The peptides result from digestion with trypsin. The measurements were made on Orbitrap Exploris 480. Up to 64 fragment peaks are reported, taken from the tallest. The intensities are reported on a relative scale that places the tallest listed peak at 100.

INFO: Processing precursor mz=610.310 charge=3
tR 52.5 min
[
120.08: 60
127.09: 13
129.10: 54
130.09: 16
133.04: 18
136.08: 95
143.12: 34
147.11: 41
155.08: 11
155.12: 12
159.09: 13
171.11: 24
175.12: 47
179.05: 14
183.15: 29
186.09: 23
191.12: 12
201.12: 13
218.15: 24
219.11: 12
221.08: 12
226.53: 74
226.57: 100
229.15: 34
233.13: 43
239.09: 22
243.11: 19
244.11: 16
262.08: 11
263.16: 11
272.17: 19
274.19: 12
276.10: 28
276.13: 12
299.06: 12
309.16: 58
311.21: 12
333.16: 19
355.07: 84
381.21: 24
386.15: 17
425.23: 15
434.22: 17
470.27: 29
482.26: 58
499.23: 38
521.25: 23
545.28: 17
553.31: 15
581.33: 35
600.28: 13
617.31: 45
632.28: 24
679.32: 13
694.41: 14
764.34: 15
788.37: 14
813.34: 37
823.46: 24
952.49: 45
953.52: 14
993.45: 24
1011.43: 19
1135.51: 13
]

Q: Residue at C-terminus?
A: K, lysine.

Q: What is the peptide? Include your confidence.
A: {"KVQNM[Oxidation]PYEEIVTYAK": "99%"}

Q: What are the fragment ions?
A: 129.10 (y1-H2O), 130.09 (y1-NH3), 136.08 (imm. Y), 147.11 (y1), 201.12 (y2-NH3), 218.15 (y2), 309.16 (b5^2), 381.21 (y3), 470.27 (b4), 482.26 (y4), 553.31 (b5-CH4SO), 581.33 (y5), 600.28 (b5-NH3), 617.31 (b5), 694.41 (y6), 823.46 (y7), 952.49 (y8), 1135.51 (b9)

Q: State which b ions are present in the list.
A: b4, b5 and b9.

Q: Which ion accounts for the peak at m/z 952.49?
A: The ion at m/z 952.49 is y8, corresponding to the last 8 residues (EEIVTYAK), charge 1+.

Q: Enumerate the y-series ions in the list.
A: y1, y2, y3, y4, y5, y6, y7 and y8.